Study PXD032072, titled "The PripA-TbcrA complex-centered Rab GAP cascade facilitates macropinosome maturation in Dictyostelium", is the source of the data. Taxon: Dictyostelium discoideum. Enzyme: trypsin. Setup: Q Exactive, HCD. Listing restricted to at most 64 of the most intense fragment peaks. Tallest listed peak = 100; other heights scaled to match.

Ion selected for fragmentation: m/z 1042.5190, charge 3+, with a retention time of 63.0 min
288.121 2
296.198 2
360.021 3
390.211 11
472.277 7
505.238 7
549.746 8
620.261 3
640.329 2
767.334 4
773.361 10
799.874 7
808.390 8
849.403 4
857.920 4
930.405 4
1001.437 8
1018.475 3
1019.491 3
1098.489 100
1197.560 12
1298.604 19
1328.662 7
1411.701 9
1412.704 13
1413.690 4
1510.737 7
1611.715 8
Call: MKETAETNLGGPVTDAVITVPAYFDDSQR, 90%
Formula: C135H213N35O48S
Monoisotopic mass: 3124.5023 Da
Matched intensity: 89%
Cleavages seen: 13 of 28
Neutral mass: 3124.535 Da
Annotation: int(TDA) (288.121) | y3 (390.211) | y4 (505.238) | y9 2+ (549.746) | y5 (620.261) | y6 (767.334) | b7-H2O (773.361) | b16-NH3 2+ (799.874) | b16 2+ (808.390) | b17-NH3 2+ (849.403) | b17 2+ (857.920) | y7 (930.405) | y8 (1001.437) | b9 (1018.475) | y9 (1098.489) | y10 (1197.560) | y11 (1298.604) | b13 (1328.662) | y12 (1411.701) | y12 M+1 (1412.704) | y13 (1510.737)